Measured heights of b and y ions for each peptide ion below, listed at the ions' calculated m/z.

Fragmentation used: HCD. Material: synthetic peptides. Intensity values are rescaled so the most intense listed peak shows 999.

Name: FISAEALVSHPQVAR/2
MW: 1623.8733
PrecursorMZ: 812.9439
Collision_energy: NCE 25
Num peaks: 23
175.119 87 y1
246.156 87 y2
261.160 130 b2
348.192 87 b3
473.283 43 y4
548.271 130 b5
570.336 739 y5
619.309 304 b6
639.352 217 y12++
682.868 782 y13++
707.395 434 y6
732.393 261 b7
739.410 87 y14++
794.427 999 y7
831.461 174 b8
893.495 739 y8
918.493 87 b9
1006.579 391 y9
1055.552 217 b10
1077.616 304 y10
1206.659 217 y11
1364.728 261 y13
1450.769 87 b14

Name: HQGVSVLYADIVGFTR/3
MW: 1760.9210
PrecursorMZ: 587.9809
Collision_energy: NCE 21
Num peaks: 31
175.119 20 y1
276.167 50 y2
290.166 20 y5++
304.661 20 b6++
346.708 40 y6++
361.203 160 b7++
422.215 30 b4
423.235 180 y3
439.740 30 y8++
442.735 400 b8++
478.253 200 b9++
480.257 999 y4
509.247 30 b5
521.272 80 y9++
535.767 290 b10++
577.814 30 y10++
579.325 889 y5
592.309 390 b11++
608.315 290 b6
641.843 130 b12++
670.354 40 b13++
670.864 20 y12++
692.409 150 y6
721.399 599 b7
807.436 410 y7
878.473 250 y8
884.462 150 b8
955.500 50 b9
1041.536 140 y9
1070.526 519 b10
1183.611 90 b11

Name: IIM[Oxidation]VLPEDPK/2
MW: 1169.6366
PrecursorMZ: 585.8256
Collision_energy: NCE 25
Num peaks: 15
147.113 10 y1
227.175 330 b2
244.166 549 y2
359.193 30 y3
374.211 509 b3
472.742 519 y8++
473.279 390 b4
529.284 330 y9++
585.288 999 y5
586.363 260 b5
698.372 380 y6
797.440 509 y7
927.486 60 b8
944.476 699 y8
1057.560 30 y9

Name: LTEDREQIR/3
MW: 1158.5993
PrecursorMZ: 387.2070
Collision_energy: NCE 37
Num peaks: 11
175.119 999 y1
215.139 60 b2
288.203 180 y2
351.206 579 y5++
408.720 539 y6++
416.262 260 y3
473.241 230 y7++
493.251 20 b8++
523.765 569 y8++
545.304 390 y4
872.411 20 b7

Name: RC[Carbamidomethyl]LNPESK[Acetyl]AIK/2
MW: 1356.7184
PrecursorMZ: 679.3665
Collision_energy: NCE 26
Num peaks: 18
147.113 490 y1
260.197 350 y2
331.234 190 y3
385.684 30 b6++
430.223 40 b3
501.340 40 y4
514.253 230 b8++
544.266 320 b4
549.772 829 b9++
588.372 210 y5
606.314 150 b10++
770.361 380 b6
814.467 150 y7
857.393 120 b7
1027.499 250 b8
1098.536 999 b9
1201.625 90 y10
1211.620 759 b10

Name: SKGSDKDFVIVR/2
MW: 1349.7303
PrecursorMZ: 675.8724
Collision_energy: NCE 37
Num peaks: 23
175.119 569 y1
216.134 240 b2
273.156 80 b3
274.187 120 y2
360.188 30 b4
387.271 180 y3
438.769 60 y7++
475.215 90 b5
486.340 170 y4
496.282 50 y8++
539.798 60 y9++
568.309 310 y10++
603.310 20 b6
632.356 180 y11++
633.408 819 y5
748.435 649 y6
865.405 30 b8
876.530 509 y7
964.473 50 b9
991.557 240 y8
1077.557 30 b10
1078.589 260 y9
1135.611 999 y10

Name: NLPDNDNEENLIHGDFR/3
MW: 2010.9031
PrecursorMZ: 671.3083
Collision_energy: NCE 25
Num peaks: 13
228.134 196 b2
316.151 22 y5++
322.187 163 y2
494.236 54 y4
631.295 119 y5
672.321 43 y11++
729.834 22 y12++
744.379 33 y6
786.856 65 y13++
844.369 65 y14++
892.895 999 y15++
971.506 11 y8
1041.412 22 b9

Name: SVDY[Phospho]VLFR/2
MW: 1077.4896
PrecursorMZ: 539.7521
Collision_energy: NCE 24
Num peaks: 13
175.119 50 y1
187.108 310 b2
302.135 50 b3
322.187 140 y2
435.271 90 y3
446.702 130 y6++
496.236 90 y7++
534.340 80 y4
545.164 50 b4
644.233 40 b5
757.317 20 b6
777.370 110 y5
892.396 999 y6

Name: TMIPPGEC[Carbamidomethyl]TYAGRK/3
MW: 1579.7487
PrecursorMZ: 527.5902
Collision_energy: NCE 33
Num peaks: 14
147.113 40 y1
233.095 320 b2
346.180 20 b3
360.235 20 y3
431.272 30 y4
521.243 10 y9++
569.769 340 y10++
594.336 30 y5
618.296 999 y11++
674.838 40 y12++
695.383 20 y6
855.414 30 y7
1041.478 30 y9
1138.531 90 y10

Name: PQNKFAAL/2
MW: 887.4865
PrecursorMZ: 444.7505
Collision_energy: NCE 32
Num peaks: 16
132.102 999 y1
203.139 699 y2
226.119 699 b2
274.176 20 y3
308.166 80 b5++
340.162 250 b3
343.685 250 b6++
379.203 100 b7++
421.245 40 y4
468.257 290 b4
549.340 110 y5
615.325 280 b5
663.382 260 y6
686.362 260 b6
757.399 180 b7
791.441 150 y7

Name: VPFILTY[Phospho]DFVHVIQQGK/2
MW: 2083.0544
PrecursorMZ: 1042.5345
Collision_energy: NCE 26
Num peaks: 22
332.193 190 y3
344.197 360 b3
457.281 619 b4
460.251 480 y4
570.365 500 b5
573.336 420 y5
671.413 150 b6
672.404 130 y6
706.836 150 b11++
809.463 589 y7
870.940 609 y14++
908.531 200 y8
940.971 200 b15++
944.474 410 y15++
993.000 999 y16++
1029.469 170 b8
1055.600 160 y9
1170.627 150 y10
1413.656 180 y11
1514.704 240 y12
1624.818 160 b13
1627.788 240 y13

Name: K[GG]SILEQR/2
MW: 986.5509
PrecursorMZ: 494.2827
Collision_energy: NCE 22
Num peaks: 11
175.119 130 y1
303.178 509 y2
330.177 310 b2
432.220 559 y3
443.261 559 b3
545.304 819 y4
556.345 340 b4
658.388 999 y5
685.388 400 b5
745.420 509 y6
813.446 100 b6